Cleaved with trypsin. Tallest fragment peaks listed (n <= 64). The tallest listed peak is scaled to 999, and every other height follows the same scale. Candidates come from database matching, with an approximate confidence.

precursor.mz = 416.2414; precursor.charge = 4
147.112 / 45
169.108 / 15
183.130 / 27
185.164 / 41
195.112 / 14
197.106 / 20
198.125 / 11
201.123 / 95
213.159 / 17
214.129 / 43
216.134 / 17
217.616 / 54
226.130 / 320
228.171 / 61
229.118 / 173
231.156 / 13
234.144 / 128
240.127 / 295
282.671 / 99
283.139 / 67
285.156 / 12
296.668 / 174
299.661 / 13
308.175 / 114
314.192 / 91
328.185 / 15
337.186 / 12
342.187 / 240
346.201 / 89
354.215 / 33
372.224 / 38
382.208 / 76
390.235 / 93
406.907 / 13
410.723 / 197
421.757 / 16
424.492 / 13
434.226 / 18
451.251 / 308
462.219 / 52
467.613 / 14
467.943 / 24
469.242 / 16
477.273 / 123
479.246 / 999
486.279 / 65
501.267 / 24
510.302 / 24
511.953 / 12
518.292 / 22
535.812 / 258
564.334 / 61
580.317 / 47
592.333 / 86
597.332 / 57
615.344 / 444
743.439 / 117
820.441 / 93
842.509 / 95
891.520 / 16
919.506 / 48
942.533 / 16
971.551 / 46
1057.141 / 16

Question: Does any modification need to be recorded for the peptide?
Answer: No, none.

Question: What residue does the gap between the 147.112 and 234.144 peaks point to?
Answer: The match is serine (S): gap 87.032, residue mass 87.032.

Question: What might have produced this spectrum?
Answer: RGQHIVEVKPQGVSK
Confidence in the match: 99%

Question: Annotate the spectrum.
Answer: 147.112 y1, 234.144 y2, 390.235 y4, 518.292 y5, 615.344 y6, 308.175 y6++, 743.439 y7, 372.224 y7++, 842.509 y8, 421.757 y8++, 971.551 y9, 486.279 y9++, 535.812 y10++, 214.129 b2, 342.187 b3, 479.246 b4, 240.127 b4++, 592.333 b5, 296.668 b5++, 346.201 b6++, 820.441 b7, 410.723 b7++, 919.506 b8, 216.134 y2-H2O, 501.267 y5-NH3, 597.332 y6-H2O, 299.661 y6-NH3++, 477.273 y9-H2O++, 197.106 b2-NH3, 462.219 b4-NH3, 451.251 b8-H2O++, 314.192 a3, 564.334 a5, 891.520 a8, 185.164 int. IV-CO, 201.123 int. VE-CO, 213.159 int. IV, 228.171 int. VK, 229.118 int. VE, 283.139 int. PQG, 285.156 int. QGV, 328.185 int. VEV, 354.215 int. KPQ, 382.208 int. PQGV, 469.242 int. PQGVS